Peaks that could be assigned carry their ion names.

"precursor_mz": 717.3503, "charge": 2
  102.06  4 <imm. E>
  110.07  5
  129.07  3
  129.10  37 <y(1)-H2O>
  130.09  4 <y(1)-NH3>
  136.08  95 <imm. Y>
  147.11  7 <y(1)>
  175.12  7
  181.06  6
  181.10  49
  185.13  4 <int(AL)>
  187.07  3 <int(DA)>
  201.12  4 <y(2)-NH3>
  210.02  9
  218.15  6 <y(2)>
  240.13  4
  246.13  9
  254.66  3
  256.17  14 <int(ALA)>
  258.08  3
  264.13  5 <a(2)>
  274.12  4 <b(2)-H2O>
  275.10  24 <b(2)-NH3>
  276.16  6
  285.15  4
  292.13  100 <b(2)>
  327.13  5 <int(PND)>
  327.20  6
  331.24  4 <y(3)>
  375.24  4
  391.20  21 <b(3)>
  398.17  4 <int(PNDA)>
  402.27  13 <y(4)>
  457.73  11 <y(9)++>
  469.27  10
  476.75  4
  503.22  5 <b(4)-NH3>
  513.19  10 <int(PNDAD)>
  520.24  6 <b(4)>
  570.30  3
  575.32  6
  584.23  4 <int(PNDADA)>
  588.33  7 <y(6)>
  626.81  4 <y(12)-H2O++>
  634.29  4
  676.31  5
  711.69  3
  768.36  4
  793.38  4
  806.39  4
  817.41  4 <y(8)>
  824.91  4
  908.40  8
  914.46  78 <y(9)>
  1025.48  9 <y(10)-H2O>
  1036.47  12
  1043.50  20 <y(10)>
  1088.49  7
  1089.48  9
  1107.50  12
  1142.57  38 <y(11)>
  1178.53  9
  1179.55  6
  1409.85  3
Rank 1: YQVEPNDADALAK
Reliability: 99%
Elemental formula: C62H96N16O23 | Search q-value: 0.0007 | From protein: Cytidylate kinase (cmk, Q2SY25) | Precursor neutral mass: 1432.686 Da | Residues whose order the peaks leave open: Y1-Q2, N6-D7, A8-D9

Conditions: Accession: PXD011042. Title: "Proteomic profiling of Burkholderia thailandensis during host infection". Organisms in this study: Homo sapiens and Burkholderia thailandensis. Sample conditions: extract: total lysate (input); fraction: gel band 9. Digest: trypsin. Analysis was carried out on Q Exactive.